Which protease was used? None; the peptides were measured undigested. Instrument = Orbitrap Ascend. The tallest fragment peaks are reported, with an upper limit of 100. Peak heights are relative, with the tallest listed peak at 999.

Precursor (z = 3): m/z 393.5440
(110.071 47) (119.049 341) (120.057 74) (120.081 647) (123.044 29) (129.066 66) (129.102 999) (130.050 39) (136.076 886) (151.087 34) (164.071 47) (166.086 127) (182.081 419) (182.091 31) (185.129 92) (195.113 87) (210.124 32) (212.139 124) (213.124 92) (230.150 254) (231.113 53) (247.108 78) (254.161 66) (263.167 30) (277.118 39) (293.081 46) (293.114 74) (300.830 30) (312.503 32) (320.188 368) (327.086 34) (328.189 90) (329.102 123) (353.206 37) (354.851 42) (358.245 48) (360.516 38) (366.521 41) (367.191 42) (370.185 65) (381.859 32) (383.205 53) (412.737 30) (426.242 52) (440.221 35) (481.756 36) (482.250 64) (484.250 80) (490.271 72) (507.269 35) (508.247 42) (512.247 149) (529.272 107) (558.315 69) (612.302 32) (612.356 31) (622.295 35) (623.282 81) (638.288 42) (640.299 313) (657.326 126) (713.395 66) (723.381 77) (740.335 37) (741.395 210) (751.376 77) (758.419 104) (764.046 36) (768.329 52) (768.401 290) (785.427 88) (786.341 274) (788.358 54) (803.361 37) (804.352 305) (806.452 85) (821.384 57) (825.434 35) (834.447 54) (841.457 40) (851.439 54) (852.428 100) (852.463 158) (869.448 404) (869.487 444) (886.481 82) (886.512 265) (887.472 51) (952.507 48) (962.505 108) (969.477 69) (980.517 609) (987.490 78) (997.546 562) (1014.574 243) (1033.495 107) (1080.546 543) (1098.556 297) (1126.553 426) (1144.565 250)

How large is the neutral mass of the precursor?
M = (m/z − 1.00728) × 3 = 1177.610 Da.

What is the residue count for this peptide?
9 residues long.

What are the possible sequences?
KTKPREEQY, 98%

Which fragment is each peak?
y1 = 182.081; y6 = 821.384; b2 = 230.150; b3 = 358.245; b7 = 869.487; b8 = 997.546; y1-H2O = 164.071; y2-NH3 = 293.114; y6-H2O = 803.361; y6-NH3 = 804.352; y8-NH3 = 1033.495; b2-H2O = 212.139; b2-NH3 = 213.124; b7-NH3 = 852.463; b7-H2O^2 = 426.242; b8-NH3 = 980.517; b8-H2O^2 = 490.271; int. PRE = 383.205; int. PREE = 512.247; Imm-Y = 136.076

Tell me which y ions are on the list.
y1 and y6.

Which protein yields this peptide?
Immunoglobulin gamma-1 heavy chain (P0DOX5), residues 290 to 298; number of other genes with the same peptide: 2.

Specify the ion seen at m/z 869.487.
The m/z 869.487 peak is b7, meaning the first 7 residues (KTKPREE), charge 1+.